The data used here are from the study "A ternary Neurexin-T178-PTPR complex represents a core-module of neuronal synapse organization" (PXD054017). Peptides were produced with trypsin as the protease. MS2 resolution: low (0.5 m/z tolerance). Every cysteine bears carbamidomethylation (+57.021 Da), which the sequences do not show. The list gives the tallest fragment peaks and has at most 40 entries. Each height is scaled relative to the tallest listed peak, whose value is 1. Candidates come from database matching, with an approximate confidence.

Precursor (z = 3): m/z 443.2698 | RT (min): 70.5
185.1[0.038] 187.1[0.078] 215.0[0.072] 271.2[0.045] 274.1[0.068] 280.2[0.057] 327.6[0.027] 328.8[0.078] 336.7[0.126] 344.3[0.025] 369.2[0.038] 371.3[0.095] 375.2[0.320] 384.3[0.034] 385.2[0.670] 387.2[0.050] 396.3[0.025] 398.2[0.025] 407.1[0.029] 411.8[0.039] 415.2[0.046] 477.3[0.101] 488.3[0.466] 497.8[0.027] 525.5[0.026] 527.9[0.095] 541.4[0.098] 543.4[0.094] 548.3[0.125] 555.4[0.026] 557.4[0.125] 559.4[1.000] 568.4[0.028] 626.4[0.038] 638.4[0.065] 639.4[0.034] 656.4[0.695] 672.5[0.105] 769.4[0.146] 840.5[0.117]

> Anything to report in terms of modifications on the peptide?
No, none to report.

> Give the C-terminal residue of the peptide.
Arginine, written R.

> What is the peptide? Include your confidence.
TLEAQIIALTVR
Match confidence: near certain

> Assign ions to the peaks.
187.1 a(2)
215.0 b(2)
274.1 y(2)
280.2 y(5)(2+)
336.7 y(6)(2+)
344.3 b(3)
375.2 y(3)
384.3 y(7)-H2O(2+)
385.2 b(7)(2+)
387.2 a(4)
411.8 b(8)-H2O(2+)
415.2 b(4)
477.3 b(9)(2+)
488.3 y(4)
527.9 b(10)(2+)
541.4 y(5)-H2O
543.4 b(5)
548.3 y(10)-H2O(2+)
557.4 y(10)(2+)
559.4 y(5)
568.4 b(11)-H2O(2+)
638.4 b(6)-H2O
639.4 b(6)-H2O isotope
656.4 b(6)
672.5 y(6)
769.4 b(7)
840.5 b(8)

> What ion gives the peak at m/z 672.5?
It is y(6) at m/z 672.5: the last 6 residues (IALTVR), charge 1+.

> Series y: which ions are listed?
y2, y3, y4, y5, y6 and y10.

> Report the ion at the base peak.
The m/z 559.4 peak is y(5), meaning the last 5 residues (ALTVR), charge 1+.

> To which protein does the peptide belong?
Small ribosomal subunit protein uS15m (Mrps15, Q9DC71, Mus musculus), residues 125 to 136.